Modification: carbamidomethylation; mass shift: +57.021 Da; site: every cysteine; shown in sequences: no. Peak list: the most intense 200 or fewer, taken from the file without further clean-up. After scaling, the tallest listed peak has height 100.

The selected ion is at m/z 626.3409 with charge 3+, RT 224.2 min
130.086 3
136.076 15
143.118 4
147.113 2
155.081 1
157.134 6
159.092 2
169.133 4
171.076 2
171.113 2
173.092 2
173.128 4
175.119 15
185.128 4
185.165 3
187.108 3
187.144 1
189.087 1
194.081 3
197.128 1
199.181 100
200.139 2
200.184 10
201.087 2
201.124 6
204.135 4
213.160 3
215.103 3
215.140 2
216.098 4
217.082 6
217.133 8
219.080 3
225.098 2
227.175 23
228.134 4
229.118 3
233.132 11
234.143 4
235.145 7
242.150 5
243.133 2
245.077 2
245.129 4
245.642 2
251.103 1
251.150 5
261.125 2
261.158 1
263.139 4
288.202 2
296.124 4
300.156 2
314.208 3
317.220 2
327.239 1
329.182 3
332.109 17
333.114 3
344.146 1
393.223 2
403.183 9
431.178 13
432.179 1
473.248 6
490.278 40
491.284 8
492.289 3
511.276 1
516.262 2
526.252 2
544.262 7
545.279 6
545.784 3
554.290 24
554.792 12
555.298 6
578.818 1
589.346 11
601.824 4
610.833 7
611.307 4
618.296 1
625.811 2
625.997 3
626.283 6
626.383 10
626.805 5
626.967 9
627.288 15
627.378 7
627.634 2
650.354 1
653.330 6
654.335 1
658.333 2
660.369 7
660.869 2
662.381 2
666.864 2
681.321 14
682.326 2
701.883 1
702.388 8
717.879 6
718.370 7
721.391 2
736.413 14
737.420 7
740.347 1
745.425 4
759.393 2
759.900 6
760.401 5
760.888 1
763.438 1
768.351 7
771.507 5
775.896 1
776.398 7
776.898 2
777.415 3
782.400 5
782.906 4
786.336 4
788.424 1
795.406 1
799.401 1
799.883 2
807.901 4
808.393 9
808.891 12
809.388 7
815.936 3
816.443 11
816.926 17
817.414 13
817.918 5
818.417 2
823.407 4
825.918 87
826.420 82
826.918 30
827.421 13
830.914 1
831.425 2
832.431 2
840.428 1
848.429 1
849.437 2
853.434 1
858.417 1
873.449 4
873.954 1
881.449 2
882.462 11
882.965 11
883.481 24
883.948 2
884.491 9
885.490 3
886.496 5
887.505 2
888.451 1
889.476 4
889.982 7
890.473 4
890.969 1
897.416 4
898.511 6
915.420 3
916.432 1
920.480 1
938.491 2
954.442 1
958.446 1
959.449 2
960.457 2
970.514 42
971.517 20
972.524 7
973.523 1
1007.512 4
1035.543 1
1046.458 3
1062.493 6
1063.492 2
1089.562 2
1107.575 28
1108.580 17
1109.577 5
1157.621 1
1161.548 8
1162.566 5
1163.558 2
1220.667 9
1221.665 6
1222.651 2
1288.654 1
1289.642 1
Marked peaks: 175.119 -> y1 +R, 393.223 -> y3 +AF, 490.278 -> y4 +P, 245.642 -> y4++, 589.346 -> y5 +V, 736.413 -> y6 +F, 883.481 -> y7 +F, 970.514 -> y8 +S, 1107.575 -> y9 +H, 554.290 -> y9++, 1220.667 -> y10 +L, 610.833 -> y10++, 660.369 -> y11++ +V, 717.879 -> y12++ +D, 782.400 -> y13++ +E, 825.918 -> y14++ +S, 882.462 -> y15++ +I, 227.175 -> b2 +LI, 314.208 -> b3 +S, 1288.654 -> b11, 473.248 -> y4-NH3, 1089.562 -> y9-H2O, 601.824 -> y10-H2O++, 873.449 -> y15-H2O++, 889.476 -> b8-H2O, 199.181 -> a2, 169.133 -> int VP-CO, 173.128 -> int IS-CO, 185.165 -> int VL-CO, 187.108 -> int DV-CO, 189.087 -> int SE-CO, 197.128 -> int VP, 201.124 -> int IS, 213.160 -> int VL, 215.103 -> int DV, 217.082 -> int SE, 225.098 -> int HS, 245.077 -> int ED, 251.150 -> int LH, 332.109 -> int SED, 344.146 -> int EDV, 431.178 -> int SEDV, 200.184 -> a2 isotope, 333.114 -> int SED isotope, 432.179 -> int SEDV isotope, 491.284 -> y4 isotope, 492.289 -> y4 2nd isotope, 554.792 -> y9++ isotope, 555.298 -> y9++ 2nd isotope, 660.869 -> y11++ isotope, 737.420 -> y6 isotope, 782.906 -> y13++ isotope, 826.420 -> y14++ isotope, 826.918 -> y14++ 2nd isotope, 827.421 -> y14++ 3rd isotope, 873.954 -> y15-H2O++ isotope, 882.965 -> y15++ isotope, 884.491 -> y7 isotope, 885.490 -> y7 2nd isotope, 890.473 -> b8-H2O isotope, 971.517 -> y8 isotope, 972.524 -> y8 2nd isotope, 973.523 -> y8 3rd isotope, 1108.580 -> y9 isotope, 1109.577 -> y9 2nd isotope, 1221.665 -> y10 isotope
Candidate sequences:
#1 LISEDVLHSFFVPAFR (fairly confident)
PTMs: none
Calculated monoisotopic mass: 1875.9883 Da
Share of listed intensity explained: 62%
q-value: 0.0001
Residues the ladder does not order: A14-F15

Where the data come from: Experimental condition: organism: Synechococcus; treatment: cyanophage infection. The protease here was trypsin. MS2 spectra: HCD, acquired on Q Exactive.